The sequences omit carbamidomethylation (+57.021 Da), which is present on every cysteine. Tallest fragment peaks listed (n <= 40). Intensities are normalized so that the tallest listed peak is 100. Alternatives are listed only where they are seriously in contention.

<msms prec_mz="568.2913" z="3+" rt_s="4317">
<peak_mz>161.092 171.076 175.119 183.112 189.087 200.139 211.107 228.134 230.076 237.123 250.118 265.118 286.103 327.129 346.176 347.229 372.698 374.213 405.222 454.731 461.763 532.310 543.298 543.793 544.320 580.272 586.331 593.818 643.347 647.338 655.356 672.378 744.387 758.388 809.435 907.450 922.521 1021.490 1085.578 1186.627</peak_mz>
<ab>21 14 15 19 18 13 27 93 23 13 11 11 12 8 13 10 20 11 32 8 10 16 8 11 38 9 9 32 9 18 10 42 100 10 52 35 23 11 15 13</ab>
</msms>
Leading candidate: STDNVTYLHQGIAQR, 0.90
Modifications: none
Intensity explained: 50%
Cleavages seen: 10 of 14
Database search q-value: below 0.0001
Protein's organism: Pseudomonas aeruginosa
Neutral mass: 1701.852 Da
Stretches of unproven order: S1-T2, D3-N4, G11-I12, A13-Q14
Ion assignments: a2 161.092 | b2-H2O 171.076 | y1 175.119 | b2 189.087 | internal DN 230.076 | internal TY-CO 237.123 | internal TY 265.118 | b3-H2O 286.103 | y3 374.213 | y7^2 405.222 | y8^2 461.763 | y9^2 543.298 | y5 544.320 | b10^2 580.272 | y10^2 593.818 | y11^2 643.347 | y6-NH3 655.356 | y6 672.378 | y7 809.435 | y8 922.521 | y9 1085.578 | y10 1186.627
Further peaks fit a co-eluting peptide: LNYPDNASLK, 2+, precursor 567.79. Ions: b2 228.134 | y3 347.229 | y5 532.310 | y6 647.338 | y7 744.387 | y8 907.450 | y9 1021.490

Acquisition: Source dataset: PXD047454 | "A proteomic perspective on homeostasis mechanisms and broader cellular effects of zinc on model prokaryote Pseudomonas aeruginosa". Derived from Pseudomonas aeruginosa PAO1. Recorded for this sample: material: cells; medium: M9 minimal medium; time: 16 h (mid-log phase). The protease used was trypsin. The instrument in this experiment was Q Exactive.